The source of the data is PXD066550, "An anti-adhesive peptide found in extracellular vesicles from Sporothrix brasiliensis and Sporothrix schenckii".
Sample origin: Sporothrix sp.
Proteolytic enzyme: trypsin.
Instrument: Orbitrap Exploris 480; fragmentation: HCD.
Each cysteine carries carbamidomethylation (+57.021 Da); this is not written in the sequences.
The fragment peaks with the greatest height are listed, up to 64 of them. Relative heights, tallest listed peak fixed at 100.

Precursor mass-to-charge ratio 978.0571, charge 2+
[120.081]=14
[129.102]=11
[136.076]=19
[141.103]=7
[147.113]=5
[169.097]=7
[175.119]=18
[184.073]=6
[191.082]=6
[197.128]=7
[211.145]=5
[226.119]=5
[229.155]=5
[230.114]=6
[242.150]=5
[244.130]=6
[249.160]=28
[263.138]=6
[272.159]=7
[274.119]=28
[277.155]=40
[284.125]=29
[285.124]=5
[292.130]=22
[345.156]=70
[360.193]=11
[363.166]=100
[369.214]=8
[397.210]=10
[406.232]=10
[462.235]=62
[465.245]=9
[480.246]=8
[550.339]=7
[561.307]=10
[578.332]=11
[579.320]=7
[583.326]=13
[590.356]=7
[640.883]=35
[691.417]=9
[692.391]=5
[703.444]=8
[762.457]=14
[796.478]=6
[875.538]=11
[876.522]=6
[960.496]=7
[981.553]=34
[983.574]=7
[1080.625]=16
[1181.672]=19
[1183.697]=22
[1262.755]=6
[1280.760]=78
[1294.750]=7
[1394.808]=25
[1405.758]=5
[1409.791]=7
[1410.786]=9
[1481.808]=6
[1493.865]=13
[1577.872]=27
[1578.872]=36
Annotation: 147.113 y1 +K; 406.232 y4 +GTT; 590.356 y6 +AI; 703.444 y7 +L; 1183.697 y12; 1280.760 y13 +P; 640.883 y13++; 1394.808 y14 +N; 1493.865 y15 +V; 191.082 b1 +(carb)-F; 292.130 b2 +T; 363.166 b3 +A; 462.235 b4 +V; 561.307 b5 +V; 129.102 y1-H2O; 1262.755 y13-H2O; 274.119 b2-H2O; 345.156 b3-H2O; 226.119 internal-PQ; 242.150 internal-AIG; 272.159 internal-TAV; 465.245 internal-PPQAA; 578.332 internal-PPQAAI; 120.081 F immonium
Possible sequences:
1. (carb)-FTAVVNPPQAAILAIGTTK: fairly confident, 85%
Modifications: carbamylation on the N-terminus; Calculated mass: 1954.0888 Da; Intensity explained: 54%; Bonds covered: 11 of 18; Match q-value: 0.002; Source protein: Acetyltransferase component of pyruvate dehydrogenase complex (LAT1, A0ABP0B9N1); Protein positions: 394-412; Observed mass: 1954.100 Da